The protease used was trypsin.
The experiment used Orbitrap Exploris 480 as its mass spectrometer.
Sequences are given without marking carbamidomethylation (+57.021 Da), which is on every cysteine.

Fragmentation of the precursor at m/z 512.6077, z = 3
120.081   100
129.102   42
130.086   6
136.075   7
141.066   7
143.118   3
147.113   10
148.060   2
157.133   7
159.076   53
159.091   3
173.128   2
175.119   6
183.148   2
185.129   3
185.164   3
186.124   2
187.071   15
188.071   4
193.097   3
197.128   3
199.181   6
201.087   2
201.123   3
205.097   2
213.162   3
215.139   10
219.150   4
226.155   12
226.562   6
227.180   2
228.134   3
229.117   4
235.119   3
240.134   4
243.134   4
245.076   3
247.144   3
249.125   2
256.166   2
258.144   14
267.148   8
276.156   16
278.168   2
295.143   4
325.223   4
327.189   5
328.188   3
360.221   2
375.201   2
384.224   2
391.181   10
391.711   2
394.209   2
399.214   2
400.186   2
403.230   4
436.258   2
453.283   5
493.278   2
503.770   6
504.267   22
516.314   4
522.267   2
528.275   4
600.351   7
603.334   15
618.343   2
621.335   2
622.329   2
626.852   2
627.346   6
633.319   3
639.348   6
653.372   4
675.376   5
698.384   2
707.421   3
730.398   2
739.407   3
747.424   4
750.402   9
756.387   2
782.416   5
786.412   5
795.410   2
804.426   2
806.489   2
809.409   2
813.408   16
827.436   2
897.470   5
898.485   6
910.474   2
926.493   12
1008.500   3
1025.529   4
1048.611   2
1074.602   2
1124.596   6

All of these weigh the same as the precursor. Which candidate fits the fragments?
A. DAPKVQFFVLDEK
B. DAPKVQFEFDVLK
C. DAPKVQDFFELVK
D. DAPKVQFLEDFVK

DAPKVQFFVLDEK, option A.

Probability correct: 99%
Peak assignments: 120.081 (imm F); 129.102 (y1-H2O+); 130.086 (y1-NH3+); 147.113 (y1+); 159.076 (a2+); 187.071 (b2+); 201.123 (int(LD-CO)); 226.155 (int(PK)); 228.134 (int(VQ)); 229.117 (int(LD)); 245.076 (int(DE)); 247.144 (b5-H2O++); 258.144 (y2-H2O+); 267.148 (int(FF-CO)); 276.156 (y2+); 295.143 (int(FF)); 325.223 (int(PKV)); 328.188 (int(VLD)); 375.201 (int(VQF)); 391.181 (y3+); 394.209 (b4-H2O+); 453.283 (int(PKVQ)); 493.278 (b5-H2O+); 504.267 (y4+); 522.267 (int(VQFF)); 600.351 (int(PKVQF)); 603.334 (y5+); 618.343 (y10-NH3++); 621.335 (b6-H2O+); 626.852 (y10++); 639.348 (b6+); 675.376 (y11++); 750.402 (y6+); 786.412 (b7+); 897.470 (y7+); 1008.500 (y8-NH3+); 1025.529 (y8+); 1124.596 (y9+)